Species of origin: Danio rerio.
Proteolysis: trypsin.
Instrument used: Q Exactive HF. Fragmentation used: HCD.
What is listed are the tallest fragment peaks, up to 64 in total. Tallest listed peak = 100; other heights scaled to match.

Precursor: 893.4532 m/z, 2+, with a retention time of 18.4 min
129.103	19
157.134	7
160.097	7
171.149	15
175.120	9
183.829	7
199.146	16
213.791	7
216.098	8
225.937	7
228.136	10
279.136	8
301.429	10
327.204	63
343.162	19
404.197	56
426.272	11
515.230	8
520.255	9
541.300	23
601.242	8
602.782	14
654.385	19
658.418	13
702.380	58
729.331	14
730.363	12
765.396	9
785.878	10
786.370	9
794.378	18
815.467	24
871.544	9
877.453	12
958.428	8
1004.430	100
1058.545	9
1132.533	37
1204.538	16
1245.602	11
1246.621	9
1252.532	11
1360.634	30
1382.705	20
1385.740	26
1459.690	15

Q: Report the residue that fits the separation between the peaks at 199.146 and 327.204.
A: Measured gap 128.058 versus residue mass 128.059: a match to glutamine (Q).

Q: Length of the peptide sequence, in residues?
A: Length: 15 residues.

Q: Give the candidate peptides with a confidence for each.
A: VVQVDIKPC[+57.0215]SQQPC[+57.0215]K, very strong, 99%

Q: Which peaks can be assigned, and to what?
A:
m/z 1004.430: y8
m/z 327.204: b3
m/z 404.197: y3
m/z 1132.533: y9
m/z 1360.634: y11
m/z 541.300: b5
m/z 1382.705: b12
m/z 129.103: y1-H2O
m/z 654.385: b6
m/z 343.162: QVD internal
m/z 794.378: y13 2+
m/z 199.146: b2
m/z 1459.690: y12
m/z 171.149: a2
m/z 729.331: y6-H2O
m/z 730.363: y12 2+
m/z 426.272: b4
m/z 1245.602: y10
m/z 228.136: VQ internal
m/z 785.878: y13-NH3 2+
m/z 216.098: SQ internal
m/z 515.230: y4-NH3
m/z 601.242: PC[+57.0215]SQQ internal

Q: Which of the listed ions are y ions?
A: y3, y8, y9, y10, y11, y12 and y13.